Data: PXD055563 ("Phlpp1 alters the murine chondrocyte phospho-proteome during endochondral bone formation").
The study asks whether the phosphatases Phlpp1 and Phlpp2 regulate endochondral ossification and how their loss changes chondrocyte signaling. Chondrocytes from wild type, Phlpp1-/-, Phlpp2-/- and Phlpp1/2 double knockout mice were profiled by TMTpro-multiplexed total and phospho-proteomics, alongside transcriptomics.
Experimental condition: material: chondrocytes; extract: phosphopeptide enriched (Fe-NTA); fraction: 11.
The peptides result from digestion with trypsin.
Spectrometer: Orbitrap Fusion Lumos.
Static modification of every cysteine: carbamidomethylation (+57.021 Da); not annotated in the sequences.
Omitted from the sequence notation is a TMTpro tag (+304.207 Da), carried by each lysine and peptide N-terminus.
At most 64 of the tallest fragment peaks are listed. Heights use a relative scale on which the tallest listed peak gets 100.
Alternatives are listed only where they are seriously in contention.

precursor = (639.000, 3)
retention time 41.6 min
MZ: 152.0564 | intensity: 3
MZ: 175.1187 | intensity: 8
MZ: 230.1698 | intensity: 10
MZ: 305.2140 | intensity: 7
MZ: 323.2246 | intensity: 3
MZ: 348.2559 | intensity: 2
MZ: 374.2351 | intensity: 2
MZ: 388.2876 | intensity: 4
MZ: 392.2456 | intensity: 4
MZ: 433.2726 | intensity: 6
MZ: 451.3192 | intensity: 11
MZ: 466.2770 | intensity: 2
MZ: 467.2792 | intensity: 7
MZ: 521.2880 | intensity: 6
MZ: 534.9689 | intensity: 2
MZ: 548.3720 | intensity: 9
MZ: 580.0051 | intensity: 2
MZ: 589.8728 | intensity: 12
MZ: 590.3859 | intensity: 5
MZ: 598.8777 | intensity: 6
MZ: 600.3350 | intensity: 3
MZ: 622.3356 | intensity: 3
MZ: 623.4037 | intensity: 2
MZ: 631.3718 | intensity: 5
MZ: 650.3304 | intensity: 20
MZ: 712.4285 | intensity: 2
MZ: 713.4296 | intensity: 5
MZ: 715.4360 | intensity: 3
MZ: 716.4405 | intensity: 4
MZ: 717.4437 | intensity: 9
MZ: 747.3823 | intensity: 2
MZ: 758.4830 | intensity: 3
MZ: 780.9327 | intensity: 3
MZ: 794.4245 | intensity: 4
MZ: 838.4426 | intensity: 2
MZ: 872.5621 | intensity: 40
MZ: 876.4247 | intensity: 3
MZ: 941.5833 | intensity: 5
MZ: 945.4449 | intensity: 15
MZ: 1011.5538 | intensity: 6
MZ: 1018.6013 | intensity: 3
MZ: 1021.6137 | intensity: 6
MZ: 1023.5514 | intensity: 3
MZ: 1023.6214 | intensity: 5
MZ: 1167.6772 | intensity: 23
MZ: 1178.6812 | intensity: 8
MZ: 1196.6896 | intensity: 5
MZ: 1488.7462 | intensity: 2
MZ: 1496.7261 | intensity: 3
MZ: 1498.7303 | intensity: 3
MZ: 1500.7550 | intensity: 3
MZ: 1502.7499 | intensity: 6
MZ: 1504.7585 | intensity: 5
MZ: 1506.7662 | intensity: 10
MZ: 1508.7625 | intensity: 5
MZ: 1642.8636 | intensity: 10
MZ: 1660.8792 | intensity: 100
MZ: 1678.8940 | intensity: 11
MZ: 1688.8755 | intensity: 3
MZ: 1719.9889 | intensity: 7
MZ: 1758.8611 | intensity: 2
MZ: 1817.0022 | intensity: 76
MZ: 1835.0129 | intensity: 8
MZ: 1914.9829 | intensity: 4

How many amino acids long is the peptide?
11 residues.

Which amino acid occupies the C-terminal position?
Arginine [R].

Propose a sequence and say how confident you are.
SEEPES(+79.97)PPAKR [99%]

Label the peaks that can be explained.
y5 = 872.5621, y8-H3PO4 = 1167.6772, b3 = 650.3304, b6-H3PO4 = 945.4449, y1 = 175.1187, tag ion = 305.2140, b2 = 521.2880, y6-H3PO4 = 941.5833, p = 1914.9829, b1 = 392.2456, a3 = 622.3356, y4-NH3 = 758.4830, b5 = 876.4247, b4 = 747.3823

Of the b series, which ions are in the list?
b1, b2, b3, b4 and b5.

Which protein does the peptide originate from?
Zinc finger, MYM-type 6 (Zmym6, Q8BS54), residues 649 to 659; the same sequence is also encoded elsewhere (other genes: 1).

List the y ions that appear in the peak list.
y1 and y5.

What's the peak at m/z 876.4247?
The signal at m/z 876.4247 is annotated b5: the first 5 residues (SEEPE), charge 1+.